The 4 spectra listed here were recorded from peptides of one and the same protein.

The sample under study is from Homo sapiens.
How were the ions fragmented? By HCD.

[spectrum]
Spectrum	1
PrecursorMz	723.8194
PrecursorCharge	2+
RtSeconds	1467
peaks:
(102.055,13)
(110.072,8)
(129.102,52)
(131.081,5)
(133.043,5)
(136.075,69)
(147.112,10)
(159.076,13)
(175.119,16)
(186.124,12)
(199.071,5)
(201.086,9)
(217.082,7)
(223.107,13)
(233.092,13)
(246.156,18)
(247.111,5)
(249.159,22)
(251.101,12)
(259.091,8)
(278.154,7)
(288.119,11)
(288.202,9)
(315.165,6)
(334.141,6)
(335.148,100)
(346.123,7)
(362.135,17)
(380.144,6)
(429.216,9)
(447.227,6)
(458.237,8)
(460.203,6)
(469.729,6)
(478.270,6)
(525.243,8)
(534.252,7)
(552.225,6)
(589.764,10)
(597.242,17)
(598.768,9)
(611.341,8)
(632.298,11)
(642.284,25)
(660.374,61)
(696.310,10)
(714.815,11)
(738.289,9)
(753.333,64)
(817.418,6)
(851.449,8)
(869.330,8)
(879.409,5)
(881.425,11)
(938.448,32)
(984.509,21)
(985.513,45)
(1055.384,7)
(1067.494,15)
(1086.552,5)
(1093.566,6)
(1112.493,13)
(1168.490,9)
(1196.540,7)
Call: YSEEGKGVFDC[Carbamidomethyl]R
Conf.: 99%
Assignments: E immonium 102.06; C(cam) immonium 133.04; Y immonium 136.08; y1 175.12; internal GK 186.12; internal SE-H2O 199.07; internal SE 217.08; a2 223.11; b2-H2O 233.09; b2 251.10; internal EE 259.09; internal EGK 315.17; y2 335.15; internal SEE 346.12; b3-H2O 362.14; b3 380.14; y8(2+) 469.73; y9-H2O(2+) 525.24; y9(2+) 534.25; y10-H2O(2+) 589.76; y4 597.24; y10(2+) 598.77; y11(2+) 642.28; y5 696.31; precursor-H2O(2+) 714.82; y6 753.33; y7 881.43; y8 938.45; y9 1067.49; b10 1112.49; y10 1196.54

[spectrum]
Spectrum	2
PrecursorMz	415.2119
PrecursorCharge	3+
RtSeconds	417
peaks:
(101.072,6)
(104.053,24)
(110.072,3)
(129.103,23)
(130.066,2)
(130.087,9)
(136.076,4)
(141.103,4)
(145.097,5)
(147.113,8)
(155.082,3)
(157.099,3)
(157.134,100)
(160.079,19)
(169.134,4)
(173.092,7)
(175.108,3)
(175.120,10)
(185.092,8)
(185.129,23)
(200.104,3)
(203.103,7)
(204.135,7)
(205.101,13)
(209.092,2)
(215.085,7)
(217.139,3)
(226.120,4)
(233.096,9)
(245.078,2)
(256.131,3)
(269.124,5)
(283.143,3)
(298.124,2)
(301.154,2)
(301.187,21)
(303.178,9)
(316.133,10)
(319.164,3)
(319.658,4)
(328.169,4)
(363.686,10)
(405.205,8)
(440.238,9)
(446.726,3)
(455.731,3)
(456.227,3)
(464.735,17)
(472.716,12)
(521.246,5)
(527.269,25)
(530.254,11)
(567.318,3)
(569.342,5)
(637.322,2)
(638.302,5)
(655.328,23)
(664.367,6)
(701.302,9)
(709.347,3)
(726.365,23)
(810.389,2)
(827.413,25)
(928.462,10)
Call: AIMTTAQSHQR
Conf.: 99%
Assignments: Q immonium 101.07; M immonium 104.05; H immonium 110.07; internal TA-CO 145.10; internal TA-H2O 155.08; a2 157.13; internal TA 173.09; internal TT-CO 175.11; y1 175.12; internal TT-H2O 185.09; b2 185.13; internal AQ 200.10; internal TT 203.10; internal MT-CO 205.10; internal MT-H2O 215.09; internal MT 233.10; internal TAQ-H2O 283.14; internal TAQ 301.15; y2 303.18; y5-H2O(2+) 319.16; y5-NH3(2+) 319.66; y5(2+) 328.17; y6(2+) 363.69; y7-H2O(2+) 405.21; y3 440.24; y8-H2O(2+) 455.73; y8(2+) 464.74; y9-H2O(2+) 521.25; y4 527.27; y9(2+) 530.25; y5-H2O 637.32; y5-NH3 638.30; y5 655.33; y6 726.37; y7-NH3 810.39; y7 827.41; y8 928.46

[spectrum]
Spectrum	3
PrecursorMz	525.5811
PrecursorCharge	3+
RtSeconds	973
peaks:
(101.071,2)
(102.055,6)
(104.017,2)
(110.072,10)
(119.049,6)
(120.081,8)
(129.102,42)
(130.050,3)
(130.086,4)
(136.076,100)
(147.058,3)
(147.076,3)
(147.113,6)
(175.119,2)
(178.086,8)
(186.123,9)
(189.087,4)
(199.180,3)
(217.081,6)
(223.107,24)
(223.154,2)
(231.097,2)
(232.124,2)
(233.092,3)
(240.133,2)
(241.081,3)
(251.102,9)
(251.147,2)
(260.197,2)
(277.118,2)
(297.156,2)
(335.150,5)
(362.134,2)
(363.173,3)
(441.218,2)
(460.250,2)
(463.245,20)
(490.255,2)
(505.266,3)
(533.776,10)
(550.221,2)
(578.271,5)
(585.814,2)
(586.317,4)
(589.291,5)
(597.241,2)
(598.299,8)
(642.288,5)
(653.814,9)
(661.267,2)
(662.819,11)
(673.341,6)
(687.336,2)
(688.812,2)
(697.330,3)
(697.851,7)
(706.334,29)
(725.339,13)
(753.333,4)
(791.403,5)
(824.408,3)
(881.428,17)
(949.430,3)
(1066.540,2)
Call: YSEEGKGVFDC[Carbamidomethyl]RK
Conf.: 99%
Assignments: E immonium 102.06; F immonium 120.08; y1-H2O 129.10; y1-NH3 130.09; Y immonium 136.08; y1 147.11; internal GK 186.12; internal SE-CO 189.09; internal SE 217.08; a2 223.11; y3(2+) 232.12; b2-H2O 233.09; b2 251.10; b3-H2O 362.13; y5(2+) 363.17; y7(2+) 441.22; y3 463.25; y8(2+) 505.27; y9(2+) 533.78; y4 578.27; y10-H2O(2+) 589.29; y10(2+) 598.30; y11-H2O(2+) 653.81; y11(2+) 662.82; y12-H2O(2+) 697.33; y12(2+) 706.33; y5 725.34; y6 824.41; y7 881.43; y9 1066.54

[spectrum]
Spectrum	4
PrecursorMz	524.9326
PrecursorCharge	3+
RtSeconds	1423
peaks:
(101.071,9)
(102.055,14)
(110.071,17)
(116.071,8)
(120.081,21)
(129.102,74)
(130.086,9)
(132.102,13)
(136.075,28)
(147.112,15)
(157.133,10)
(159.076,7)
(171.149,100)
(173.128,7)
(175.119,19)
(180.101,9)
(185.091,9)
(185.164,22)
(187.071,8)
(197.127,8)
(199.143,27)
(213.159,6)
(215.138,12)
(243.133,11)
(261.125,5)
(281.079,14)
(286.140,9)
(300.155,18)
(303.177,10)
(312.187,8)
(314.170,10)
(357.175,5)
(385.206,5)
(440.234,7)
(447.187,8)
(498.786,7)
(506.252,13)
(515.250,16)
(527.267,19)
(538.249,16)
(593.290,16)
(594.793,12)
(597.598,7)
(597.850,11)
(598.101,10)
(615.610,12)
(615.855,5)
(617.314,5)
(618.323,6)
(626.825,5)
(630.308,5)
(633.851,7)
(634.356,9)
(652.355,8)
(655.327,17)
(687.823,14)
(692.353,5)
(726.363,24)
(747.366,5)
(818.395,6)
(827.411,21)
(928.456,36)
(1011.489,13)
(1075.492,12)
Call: VVDAIM[Oxidation]TTAQSHQR
Conf.: 99%
Assignments: Q immonium 101.07; H immonium 110.07; internal DA-CO 159.08; a2 171.15; y1 175.12; internal DA 187.07; b2 199.14; internal IM[Oxidation] 261.13; internal VDA 286.14; internal DAI 300.16; y2 303.18; b3 314.17; b4 385.21; y3 440.23; internal DAIM[Oxidation] 447.19; y9-CH4SO(2+) 506.25; y4 527.27; y9(2+) 538.25; y10(2+) 594.79; y11(2+) 630.31; y5 655.33; y12(2+) 687.82; y6 726.36; y7 827.41; y8 928.46; y9-CH4SO 1011.49; y9 1075.49

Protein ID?
ATP-dependent 6-phosphofructokinase, platelet type (PFKP, Q01813).

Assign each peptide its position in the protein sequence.
VVDAIMTTAQSHQR (197-210), AIMTTAQSHQR (200-210), YSEEGKGVFDCR (654-665), YSEEGKGVFDCRK (654-666).

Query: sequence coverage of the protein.
Covered: 27 of 784 residues = 3%.